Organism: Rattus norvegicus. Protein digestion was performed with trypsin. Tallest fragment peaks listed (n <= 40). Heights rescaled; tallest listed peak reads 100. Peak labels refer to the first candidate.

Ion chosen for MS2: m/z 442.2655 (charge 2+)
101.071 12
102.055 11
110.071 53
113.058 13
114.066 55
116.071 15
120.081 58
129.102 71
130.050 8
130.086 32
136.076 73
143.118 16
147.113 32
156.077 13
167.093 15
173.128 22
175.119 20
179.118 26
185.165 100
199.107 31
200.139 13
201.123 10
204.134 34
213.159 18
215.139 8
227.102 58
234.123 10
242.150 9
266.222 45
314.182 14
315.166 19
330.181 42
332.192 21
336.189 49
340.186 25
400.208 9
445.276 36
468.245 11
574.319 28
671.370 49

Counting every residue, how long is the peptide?
8 residues in total.

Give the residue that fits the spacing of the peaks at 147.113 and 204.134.
Taking the difference yields 57.021, in agreement with glycine (G), residue mass 57.021.

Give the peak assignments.
147.113 (y1), 204.134 (y2), 332.192 (y3), 574.319 (y5), 671.370 (y6), 336.189 (y6++), 213.159 (b2), 129.102 (y1-H2O), 130.086 (y1-NH3), 314.182 (y3-H2O), 315.166 (y3-NH3), 185.165 (a2), 340.186 (internal PLE), 468.245 (internal PLEQ), 101.071 (imm Q), 102.055 (imm E)

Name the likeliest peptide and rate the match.
* VLPLEQGK | 0.98

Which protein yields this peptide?
Alpha-1-macroglobulin (A1m, Q63041), residues 511 to 518; number of other genes with the same peptide: 1.

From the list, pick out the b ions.
b2.

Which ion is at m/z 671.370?
The ion at m/z 671.370 is y6, corresponding to the last 6 residues (PLEQGK), charge 1+.